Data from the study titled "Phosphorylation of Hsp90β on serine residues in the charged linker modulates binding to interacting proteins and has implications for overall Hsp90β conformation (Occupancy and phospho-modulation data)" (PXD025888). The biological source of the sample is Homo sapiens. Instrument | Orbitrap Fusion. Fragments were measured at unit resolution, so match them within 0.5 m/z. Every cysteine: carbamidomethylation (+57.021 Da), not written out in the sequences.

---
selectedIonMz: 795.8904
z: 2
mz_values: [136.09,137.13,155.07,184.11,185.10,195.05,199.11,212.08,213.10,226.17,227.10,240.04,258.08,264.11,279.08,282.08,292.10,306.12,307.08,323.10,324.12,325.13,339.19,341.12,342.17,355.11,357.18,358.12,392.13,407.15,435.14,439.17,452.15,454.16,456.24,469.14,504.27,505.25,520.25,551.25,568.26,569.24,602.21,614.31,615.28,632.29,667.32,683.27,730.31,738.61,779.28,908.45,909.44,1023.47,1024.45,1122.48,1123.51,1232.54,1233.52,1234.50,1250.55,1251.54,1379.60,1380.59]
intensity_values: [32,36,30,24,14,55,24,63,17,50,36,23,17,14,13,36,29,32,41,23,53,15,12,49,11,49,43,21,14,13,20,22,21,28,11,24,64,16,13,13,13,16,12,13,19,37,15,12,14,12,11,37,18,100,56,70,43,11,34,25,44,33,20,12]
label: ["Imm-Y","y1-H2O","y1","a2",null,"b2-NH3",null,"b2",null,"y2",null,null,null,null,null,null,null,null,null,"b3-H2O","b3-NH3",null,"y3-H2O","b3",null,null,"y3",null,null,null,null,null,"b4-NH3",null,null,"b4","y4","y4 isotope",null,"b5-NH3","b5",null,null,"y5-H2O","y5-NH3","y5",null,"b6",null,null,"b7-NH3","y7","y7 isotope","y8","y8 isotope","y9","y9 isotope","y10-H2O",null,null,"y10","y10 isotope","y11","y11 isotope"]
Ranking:
1) NPEQVDLYQFMAK[+8.0142]	99%
PTMs: a heavy SILAC label on K13
Bonds covered: 10 of 12
Protein: Methionine--tRNA ligase, cytoplasmic (MARS1, P56192)
Organism: Homo sapiens
Measured neutral mass: 1589.766 Da
Residues the ladder does not order: N1-P2, L7-Y8